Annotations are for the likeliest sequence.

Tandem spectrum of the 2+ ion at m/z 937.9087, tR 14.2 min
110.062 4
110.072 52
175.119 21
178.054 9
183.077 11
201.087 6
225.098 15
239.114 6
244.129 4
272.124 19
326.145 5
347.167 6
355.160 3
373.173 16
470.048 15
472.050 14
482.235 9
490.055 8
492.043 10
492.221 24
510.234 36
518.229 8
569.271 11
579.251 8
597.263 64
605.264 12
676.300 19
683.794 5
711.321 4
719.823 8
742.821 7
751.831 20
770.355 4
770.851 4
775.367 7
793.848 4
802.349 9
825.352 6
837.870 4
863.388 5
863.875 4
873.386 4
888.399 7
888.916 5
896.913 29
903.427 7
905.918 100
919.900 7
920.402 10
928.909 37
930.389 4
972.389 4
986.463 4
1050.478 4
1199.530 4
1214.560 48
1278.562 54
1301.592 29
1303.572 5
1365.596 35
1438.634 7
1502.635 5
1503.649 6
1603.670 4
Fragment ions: y1+ +R at 175.119 | y3+ +GD at 347.167 | y5+ +GN at 518.229 | y6+ +S at 605.264 | y7+ +A at 676.300 | y8+ +V at 775.367 | y9+ +Q at 903.427 | y10+ +M[Oxidation] at 1050.478 | y12+ +PM at 1278.562 | y13+ +S at 1365.596 | y14+ +H at 1502.635 | y14++ at 751.831 | y15+ +T at 1603.670 | y15++ at 802.349 | y16++ +A at 837.870 | y17++ +A at 873.386 | b2+ +[Acetyl]-SA at 201.087 | b3+ +A at 272.124 | b4+ +T at 373.173 | b5+ +H at 510.234 | b6+ +S at 597.263 | b8+ +PM at 825.352 | b9+ +M[Oxidation] at 972.389 | b11+ +QV at 1199.530 | y10-CH4SO+ at 986.463 | y12-CH4SO+ at 1214.560 | y13-CH4SO+ at 1301.592 | y14-H2O++ at 742.821 | y15-CH4SO++ at 770.355 | y15-NH3++ at 793.848 | b2-H2O+ at 183.077 | b4-H2O+ at 355.160 | b5-H2O+ at 492.221 | b6-H2O+ at 579.251 | a3+ at 244.129 | a5+ at 482.235 | a6+ at 569.271 | prec-H2O++ at 928.909 | internal HS at 225.098 | internal TH at 239.114 | internal THS at 326.145 | H immonium at 110.072 | y15-CH4SO++ isotope at 770.851 | y14+ isotope at 1503.649
Potential peptides:
- [Acetyl]-SAATHSPMM[Oxidation]QVASGNGDR, probability 98%
Elemental formula: C73H119N25O29S2 | Theoretical neutral mass: 1873.8047 Da | Explained intensity: 72% | Cleavages seen: 14 of 17 | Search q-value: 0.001 | Protein: BAG family molecular chaperone regulator 3 (BAG3, O95817) | Organism: Homo sapiens | Precursor neutral mass: 1873.803 Da | Residues whose order the peaks leave open: P7-M8, G14-N15, G16-D17

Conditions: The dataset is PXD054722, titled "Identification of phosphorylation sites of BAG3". The sample material stems from Homo sapiens. The sample: strain: HEK293; material: cells; genotype: BAG3-FLAG + CaMKIIδ(D-S)-Myc overexpression; extract: anti-FLAG immunoprecipitate, BAG3 gel band, trypsin digest. Proteolysis: trypsin. Spectra from Q Exactive, fragmentation method HCD.